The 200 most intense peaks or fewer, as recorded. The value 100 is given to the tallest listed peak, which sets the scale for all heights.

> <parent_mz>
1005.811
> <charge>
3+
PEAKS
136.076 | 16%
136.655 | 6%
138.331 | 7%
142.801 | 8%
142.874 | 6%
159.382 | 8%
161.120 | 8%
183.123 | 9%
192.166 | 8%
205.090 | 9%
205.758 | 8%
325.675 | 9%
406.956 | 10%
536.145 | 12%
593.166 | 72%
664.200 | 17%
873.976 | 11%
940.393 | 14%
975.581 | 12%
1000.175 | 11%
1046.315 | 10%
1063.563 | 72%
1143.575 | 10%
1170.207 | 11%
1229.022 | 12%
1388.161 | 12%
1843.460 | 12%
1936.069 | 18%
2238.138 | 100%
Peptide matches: {"C(+39.99)GDYGGALAAYTQALGLDATPQDQAVLHR": "very low"}
Measured neutral mass: 3014.411 Da
Peak annotations: 593.17 b6, 1063.56 y9, 664.20 b7, 136.08 imm(Y), 536.15 b5

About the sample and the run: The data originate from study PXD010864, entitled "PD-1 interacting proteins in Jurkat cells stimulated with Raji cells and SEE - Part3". The sample is from Homo sapiens. Recorded for this sample: strain: Jurkat T cells with Raji B cells; material: cell lysate; extract: Strep-Tactin affinity purification of PD-1 complexes. The digestion used trypsin. Measured on Orbitrap Fusion Lumos. Peaks come from MaxQuant's processed lists, in which most multiply charged fragments are given as 1+.